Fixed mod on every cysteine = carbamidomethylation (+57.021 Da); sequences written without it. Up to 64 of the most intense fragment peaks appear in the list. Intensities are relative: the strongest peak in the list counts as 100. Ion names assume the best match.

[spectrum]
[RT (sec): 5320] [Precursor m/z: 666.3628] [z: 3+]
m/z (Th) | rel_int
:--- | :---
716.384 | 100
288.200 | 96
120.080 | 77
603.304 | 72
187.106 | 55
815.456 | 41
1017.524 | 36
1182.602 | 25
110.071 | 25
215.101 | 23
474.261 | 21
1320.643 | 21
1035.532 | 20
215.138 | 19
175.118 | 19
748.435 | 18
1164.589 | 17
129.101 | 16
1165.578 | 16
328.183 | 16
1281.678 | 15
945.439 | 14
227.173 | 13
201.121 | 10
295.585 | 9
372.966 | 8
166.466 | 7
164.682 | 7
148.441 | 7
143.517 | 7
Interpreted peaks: H immonium = 110.071, F immonium = 120.080, y1 = 175.118, a2 = 187.106, b2 = 215.101, internal-II = 227.173, y2 = 288.200, b3 = 328.183, y4 = 474.261, y5 = 603.304, y6 = 716.384, b7 = 748.435, y7 = 815.456, b10-H2O = 1017.524, b10 = 1035.532, b11-H2O = 1164.589, b11 = 1182.602, b12 = 1281.678
Matches:
1. DVIIVHAGETFVLEADIR	0.99
Monoisotopic mass: 1996.0629 Da
Mass error: +1.8 ppm
Share of listed intensity explained: 83%
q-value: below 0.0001
Protein match: Titin (Ttn, A2ASS6)
Residues: 26504-26521
Neutral mass: 1996.067 Da

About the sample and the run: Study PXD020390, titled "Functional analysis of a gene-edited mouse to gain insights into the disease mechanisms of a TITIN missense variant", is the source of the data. Taxonomy: Mus musculus. The study characterises a CRISPR-edited mouse carrying the titin A178D missense variant, which is linked to non-compaction and dilated cardiomyopathy, to find the disease mechanism. Unsupervised proteomics compared hearts from wild-type and homozygous A178D littermates, with the myofilament and cytoplasmic protein fractions analysed separately. Experimental condition: material: heart. The protease used was trypsin. Measured on Q Exactive.